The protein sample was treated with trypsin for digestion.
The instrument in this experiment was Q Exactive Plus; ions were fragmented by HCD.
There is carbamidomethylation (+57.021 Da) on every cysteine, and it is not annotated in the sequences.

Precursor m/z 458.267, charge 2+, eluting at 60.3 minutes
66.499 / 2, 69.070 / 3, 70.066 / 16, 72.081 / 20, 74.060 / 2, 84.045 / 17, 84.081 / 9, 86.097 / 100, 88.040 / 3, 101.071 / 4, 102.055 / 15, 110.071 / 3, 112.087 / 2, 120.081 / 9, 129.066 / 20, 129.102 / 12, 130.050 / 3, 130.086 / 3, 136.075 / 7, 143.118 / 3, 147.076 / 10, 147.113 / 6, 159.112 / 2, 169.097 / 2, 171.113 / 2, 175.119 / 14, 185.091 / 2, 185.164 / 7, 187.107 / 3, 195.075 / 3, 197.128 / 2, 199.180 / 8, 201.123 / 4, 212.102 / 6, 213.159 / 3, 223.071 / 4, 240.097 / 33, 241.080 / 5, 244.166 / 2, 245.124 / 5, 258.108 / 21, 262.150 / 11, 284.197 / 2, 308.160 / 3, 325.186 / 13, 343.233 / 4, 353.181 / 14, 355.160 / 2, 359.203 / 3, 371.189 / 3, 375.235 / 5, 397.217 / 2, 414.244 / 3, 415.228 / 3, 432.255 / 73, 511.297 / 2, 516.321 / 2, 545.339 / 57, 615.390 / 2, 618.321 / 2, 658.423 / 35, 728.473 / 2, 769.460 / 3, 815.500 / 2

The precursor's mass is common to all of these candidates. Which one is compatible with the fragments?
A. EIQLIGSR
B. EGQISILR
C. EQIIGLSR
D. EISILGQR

EQIIGLSR (C).

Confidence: 99%
Fragment assignments:
84.05	imm E-H2O
86.10	imm L/I
101.07	imm Q
102.06	a1
112.09	imm R-NH3
143.12	internal-IG-CO
171.11	internal-IG
175.12	y1
201.12	internal-LS
240.10	b2-H2O
241.08	b2-NH3
245.12	y2-NH3
258.11	b2
262.15	y2
284.20	internal-IIG
353.18	b3-H2O
371.19	b3
375.24	y3
414.24	y4-H2O
415.23	y4-NH3
432.26	y4
545.34	y5
658.42	y6
769.46	y7-NH3